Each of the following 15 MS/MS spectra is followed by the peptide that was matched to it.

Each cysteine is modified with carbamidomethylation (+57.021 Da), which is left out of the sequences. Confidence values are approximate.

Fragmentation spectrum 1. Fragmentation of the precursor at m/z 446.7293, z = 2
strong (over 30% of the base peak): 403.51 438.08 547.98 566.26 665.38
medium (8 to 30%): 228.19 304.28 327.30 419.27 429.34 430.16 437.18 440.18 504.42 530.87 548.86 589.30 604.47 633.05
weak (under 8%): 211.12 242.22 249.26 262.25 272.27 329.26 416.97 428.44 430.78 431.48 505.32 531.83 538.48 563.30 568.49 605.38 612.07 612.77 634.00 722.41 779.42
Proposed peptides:
- LNVFDER (confidence 0.99)
Observed mass: 891.444 Da
Annotation: 211.12 b2-NH3; 228.19 b2; 304.28 y2; 327.30 b3; 419.27 y3; 438.08 precursor-H2O++; 566.26 y4; 589.30 b5; 665.38 y5; 779.42 y6

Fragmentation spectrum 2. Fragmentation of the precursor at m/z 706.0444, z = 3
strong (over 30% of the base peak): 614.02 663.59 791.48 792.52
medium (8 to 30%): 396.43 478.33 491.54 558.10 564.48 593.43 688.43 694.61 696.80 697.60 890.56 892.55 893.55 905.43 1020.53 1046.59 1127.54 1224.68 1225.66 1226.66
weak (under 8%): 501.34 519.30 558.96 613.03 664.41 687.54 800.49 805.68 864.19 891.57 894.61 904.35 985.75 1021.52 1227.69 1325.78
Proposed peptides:
- LPADLCIMGVGVVPATDFIK (confidence 0.90)
Observed mass: 2115.111 Da
Annotation: 396.43 y7++; 564.48 b11++ or y11-H2O++; 614.02 b12++; 663.59 b13++; 694.61 y6; 791.48 y7; 792.52 y7 isotope; 890.56 y8; 891.57 y8 isotope; 985.75 b19++; 1046.59 y10; 1127.54 b11; 1226.66 b12; 1227.69 b12 isotope; 1325.78 b13

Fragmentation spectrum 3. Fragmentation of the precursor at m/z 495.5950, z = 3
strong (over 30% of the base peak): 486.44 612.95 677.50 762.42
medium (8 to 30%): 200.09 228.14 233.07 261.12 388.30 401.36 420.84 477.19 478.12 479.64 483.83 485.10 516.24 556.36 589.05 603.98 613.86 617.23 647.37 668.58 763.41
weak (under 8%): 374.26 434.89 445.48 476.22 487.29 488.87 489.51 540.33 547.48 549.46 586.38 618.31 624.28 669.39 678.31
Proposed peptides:
- MELLHMLTQVNR (confidence 0.99)
Observed mass: 1483.763 Da
Annotation: 233.07 a2; 261.12 b2; 374.26 b3; 388.30 y3; 434.89 b7++; 476.22 b8-H2O++; 485.10 b8++; 516.24 y4; 540.33 b9-H2O++; 547.48 y9-H2O++; 549.46 b9++; 556.36 y9++; 603.98 y10-H2O++; 612.95 y10++; 617.23 y5; 618.31 y5 isotope; 624.28 b5; 668.58 y11-H2O++; 677.50 y11++

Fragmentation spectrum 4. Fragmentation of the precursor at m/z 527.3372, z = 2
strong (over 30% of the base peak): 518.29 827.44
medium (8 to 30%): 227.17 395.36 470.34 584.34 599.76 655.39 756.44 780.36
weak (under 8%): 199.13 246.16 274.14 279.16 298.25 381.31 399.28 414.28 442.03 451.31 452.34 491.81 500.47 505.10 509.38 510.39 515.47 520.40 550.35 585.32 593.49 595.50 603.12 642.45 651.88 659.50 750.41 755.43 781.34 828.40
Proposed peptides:
- ILATAPINIK (confidence 0.90)
Observed mass: 1052.660 Da
Annotation: 199.13 a2; 227.17 b2; 298.25 b3; 381.31 b4-H2O; 399.28 b4; 414.28 y8++; 470.34 b5; 518.29 precursor-H2O++; 584.34 y5; 585.32 y5 isotope; 655.39 y6; 756.44 y7; 827.44 y8; 828.40 y8 isotope

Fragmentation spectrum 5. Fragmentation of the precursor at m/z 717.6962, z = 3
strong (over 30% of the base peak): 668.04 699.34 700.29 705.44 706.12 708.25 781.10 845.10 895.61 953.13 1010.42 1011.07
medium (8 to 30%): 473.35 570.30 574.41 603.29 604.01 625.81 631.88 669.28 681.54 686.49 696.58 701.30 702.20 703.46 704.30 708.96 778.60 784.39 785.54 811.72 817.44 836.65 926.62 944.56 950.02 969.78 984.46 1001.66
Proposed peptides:
- MDDTQILEFIKDQTGIQR (confidence 0.99)
Observed mass: 2150.067 Da
Annotation: 473.35 y4; 574.41 y5; 603.29 y10++; 668.04 y11++ or b11++; 781.10 y13++; 817.44 y7 or b7; 845.10 y14++; 895.61 y15++; 953.13 y16++; 1010.42 y17++

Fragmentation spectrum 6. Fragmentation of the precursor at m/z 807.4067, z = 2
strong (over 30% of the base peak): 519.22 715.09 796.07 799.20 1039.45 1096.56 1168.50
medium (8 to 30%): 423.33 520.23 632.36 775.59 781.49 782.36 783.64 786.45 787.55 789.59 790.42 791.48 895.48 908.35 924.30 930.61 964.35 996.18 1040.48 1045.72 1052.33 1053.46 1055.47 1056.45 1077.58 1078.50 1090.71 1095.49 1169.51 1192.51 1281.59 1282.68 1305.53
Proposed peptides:
- CLATLFEFIPMSGK (confidence 0.90)
Observed mass: 1612.799 Da
Annotation: 519.22 y5; 520.23 y5 isotope; 632.36 y6; 799.20 precursor-NH3++; 908.35 y8; 964.35 b8-H2O; 1055.47 y9; 1077.58 b9-H2O; 1095.49 b9; 1168.50 y10; 1169.51 y10 isotope; 1192.51 b10; 1305.53 b11-H2O

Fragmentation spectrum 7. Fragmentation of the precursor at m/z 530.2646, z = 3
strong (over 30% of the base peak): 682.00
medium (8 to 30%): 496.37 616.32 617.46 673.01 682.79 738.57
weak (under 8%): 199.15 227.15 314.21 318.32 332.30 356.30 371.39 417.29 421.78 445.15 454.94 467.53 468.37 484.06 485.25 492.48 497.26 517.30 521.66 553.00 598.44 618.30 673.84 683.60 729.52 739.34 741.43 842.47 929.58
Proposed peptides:
- ILEELGGYHLECR (confidence 0.99)
Observed mass: 1587.772 Da
Annotation: 199.15 a2; 227.15 b2; 496.37 y8++; 553.00 y9++; 598.44 b5; 617.46 y10++; 673.01 y11-H2O++; 682.00 y11++; 729.52 y12-H2O++; 738.57 y12++

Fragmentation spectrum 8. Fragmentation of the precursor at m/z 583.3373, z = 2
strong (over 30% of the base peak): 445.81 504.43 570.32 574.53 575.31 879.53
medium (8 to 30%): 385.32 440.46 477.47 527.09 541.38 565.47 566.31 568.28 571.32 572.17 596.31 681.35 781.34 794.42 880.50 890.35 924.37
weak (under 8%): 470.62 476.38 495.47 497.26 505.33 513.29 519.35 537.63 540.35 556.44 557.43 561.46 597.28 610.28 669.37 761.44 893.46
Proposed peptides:
- SAQPLVGGAPLR (confidence 0.99)
Observed mass: 1164.660 Da
Annotation: 385.32 y3; 440.46 y9++; 497.26 b5; 504.43 y10++; 513.29 y5; 570.32 y6; 574.53 precursor-H2O++; 596.31 b6; 597.28 b6 isotope; 669.37 y7; 781.34 b9; 879.53 y9; 880.50 y9 isotope

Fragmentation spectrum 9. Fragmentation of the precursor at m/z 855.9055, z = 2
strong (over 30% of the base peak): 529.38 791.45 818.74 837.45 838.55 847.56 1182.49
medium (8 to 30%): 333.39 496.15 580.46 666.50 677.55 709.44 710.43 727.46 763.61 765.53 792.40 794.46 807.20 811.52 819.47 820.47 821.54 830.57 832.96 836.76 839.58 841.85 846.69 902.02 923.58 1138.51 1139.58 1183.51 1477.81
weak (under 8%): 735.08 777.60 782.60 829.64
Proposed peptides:
- GQGDTNSQEQHPVVSK (confidence 0.99)
Observed mass: 1709.796 Da
Annotation: 333.39 y3; 529.38 y5; 666.50 y6; 677.55 y12++; 735.08 y13++; 763.61 y14++; 777.60 y7-NH3; 794.46 y7; 818.74 y15-H2O++; 923.58 y8; 1138.51 y10; 1139.58 y10 isotope; 1182.49 b11; 1183.51 b11 isotope; 1477.81 b14

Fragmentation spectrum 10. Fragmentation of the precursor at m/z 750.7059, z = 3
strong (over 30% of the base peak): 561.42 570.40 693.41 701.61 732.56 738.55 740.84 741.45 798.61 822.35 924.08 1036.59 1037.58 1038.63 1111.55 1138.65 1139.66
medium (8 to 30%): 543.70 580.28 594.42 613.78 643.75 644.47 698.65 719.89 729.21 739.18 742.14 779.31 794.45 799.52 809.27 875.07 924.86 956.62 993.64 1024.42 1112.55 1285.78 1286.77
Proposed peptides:
- TYLDRFDLSPTFTIEEFR (confidence 0.90)
Observed mass: 2249.096 Da
Annotation: 570.40 y9++; 580.28 y4; 613.78 y10++; 693.41 y5; 729.21 b12++; 779.31 b13++ or b6-NH3; 794.45 y6; 993.64 y16++; 1111.55 b9; 1112.55 b9 isotope; 1139.66 y9

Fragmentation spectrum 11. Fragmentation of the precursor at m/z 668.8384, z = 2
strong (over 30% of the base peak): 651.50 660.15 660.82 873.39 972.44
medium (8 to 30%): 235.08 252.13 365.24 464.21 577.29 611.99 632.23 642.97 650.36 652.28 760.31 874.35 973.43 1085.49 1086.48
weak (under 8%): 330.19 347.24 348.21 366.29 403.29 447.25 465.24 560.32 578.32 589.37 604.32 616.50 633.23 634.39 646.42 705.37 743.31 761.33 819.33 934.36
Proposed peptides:
- NHIVIQNDNNR (confidence 0.99)
Observed mass: 1335.662 Da
Annotation: 235.08 b2-NH3; 252.13 b2; 347.24 b3-H2O; 348.21 b3-NH3; 365.24 b3; 366.29 b3 isotope; 403.29 y3; 447.25 b4-NH3; 464.21 b4; 465.24 b4 isotope; 560.32 b5-NH3; 577.29 b5; 578.32 b5 isotope; 611.99 y10++; 632.23 y5; 633.23 y5 isotope; 660.15 precursor-H2O++; 660.82 precursor-NH3++; 705.37 b6; 743.31 y6-NH3; 760.31 y6; 761.33 y6 isotope; 819.33 b7; 873.39 y7; 874.35 y7 isotope; 934.36 b8; 972.44 y8; 973.43 y8 isotope; 1085.49 y9; 1086.48 y9 isotope

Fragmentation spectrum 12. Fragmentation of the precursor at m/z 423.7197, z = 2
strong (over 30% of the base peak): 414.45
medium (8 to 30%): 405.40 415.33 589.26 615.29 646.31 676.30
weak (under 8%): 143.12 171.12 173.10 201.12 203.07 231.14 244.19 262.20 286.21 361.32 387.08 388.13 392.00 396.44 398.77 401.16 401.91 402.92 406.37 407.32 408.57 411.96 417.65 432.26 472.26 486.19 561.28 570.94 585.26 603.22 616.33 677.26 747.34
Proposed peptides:
- VADEAVSR (confidence 0.99)
Observed mass: 845.425 Da
Annotation: 143.12 a2; 171.12 b2; 262.20 y2; 286.21 b3; 361.32 y3; 414.45 precursor-H2O++; 432.26 y4; 486.19 b5; 561.28 y5; 585.26 b6; 676.30 y6; 677.26 y6 isotope; 747.34 y7

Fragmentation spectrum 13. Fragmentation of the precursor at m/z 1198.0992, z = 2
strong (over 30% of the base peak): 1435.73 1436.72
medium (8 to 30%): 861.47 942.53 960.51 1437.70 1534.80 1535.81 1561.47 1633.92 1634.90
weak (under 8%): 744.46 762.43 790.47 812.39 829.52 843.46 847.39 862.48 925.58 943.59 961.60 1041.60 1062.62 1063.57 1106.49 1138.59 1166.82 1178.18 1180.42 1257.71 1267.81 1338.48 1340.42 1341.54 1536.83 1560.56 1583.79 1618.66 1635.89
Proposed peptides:
- GITFEDVVVPAENVLGSEGMGFK (confidence 0.90)
Observed mass: 2394.184 Da
Annotation: 744.46 b7-H2O; 762.43 b7; 812.39 y8; 843.46 b8-H2O; 861.47 b8; 862.48 b8 isotope; 925.58 y9; 942.53 b9-H2O; 943.59 b9-H2O isotope; 960.51 b9; 961.60 b9 isotope; 1062.62 y20++; 1138.59 y11; 1257.71 b12; 1435.73 y14; 1436.72 y14 isotope; 1534.80 y15; 1535.81 y15 isotope; 1583.79 b15; 1633.92 y16; 1634.90 y16 isotope

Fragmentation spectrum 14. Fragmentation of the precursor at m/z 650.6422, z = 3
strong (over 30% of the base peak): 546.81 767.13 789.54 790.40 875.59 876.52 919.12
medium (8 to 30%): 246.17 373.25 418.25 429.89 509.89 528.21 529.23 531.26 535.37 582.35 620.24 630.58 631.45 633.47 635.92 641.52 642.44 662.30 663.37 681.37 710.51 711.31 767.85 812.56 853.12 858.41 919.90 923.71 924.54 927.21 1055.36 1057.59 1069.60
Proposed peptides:
- LSGDPDHPICPVMLGDAR (confidence 0.99)
Observed mass: 1948.905 Da
Annotation: 246.17 y2; 373.25 b4; 418.25 y4; 429.89 y8++; 509.89 y9++; 531.26 y5; 546.81 b10++; 635.92 b12-H2O++; 662.30 y6; 663.37 y6 isotope; 710.51 b13++; 767.13 b14++; 789.54 y14++; 853.12 b16++; 858.41 y8; 875.59 y16++; 919.12 y17++

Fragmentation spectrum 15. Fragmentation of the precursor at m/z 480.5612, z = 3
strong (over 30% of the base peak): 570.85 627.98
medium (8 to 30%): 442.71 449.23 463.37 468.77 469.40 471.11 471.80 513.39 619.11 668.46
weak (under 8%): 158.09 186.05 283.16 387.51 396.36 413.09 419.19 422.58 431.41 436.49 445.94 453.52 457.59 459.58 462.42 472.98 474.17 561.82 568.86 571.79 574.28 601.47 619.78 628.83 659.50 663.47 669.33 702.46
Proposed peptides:
- NANDSM[Oxidation]APTHPIR (confidence 0.99)
Observed mass: 1438.662 Da
Annotation: 186.05 b2; 283.16 b3-NH3; 396.36 y7++; 442.71 y12+++; 513.39 y9++; 570.85 y10++; 619.11 y11-H2O++ or y11-NH3++; 627.98 y11++; 663.47 y12++

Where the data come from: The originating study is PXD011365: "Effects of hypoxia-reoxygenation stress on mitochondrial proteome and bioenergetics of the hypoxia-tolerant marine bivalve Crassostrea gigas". The sample comes from Magallana gigas. Peptides were produced with trypsin as the protease. Fragment m/z values are accurate only to about 0.5.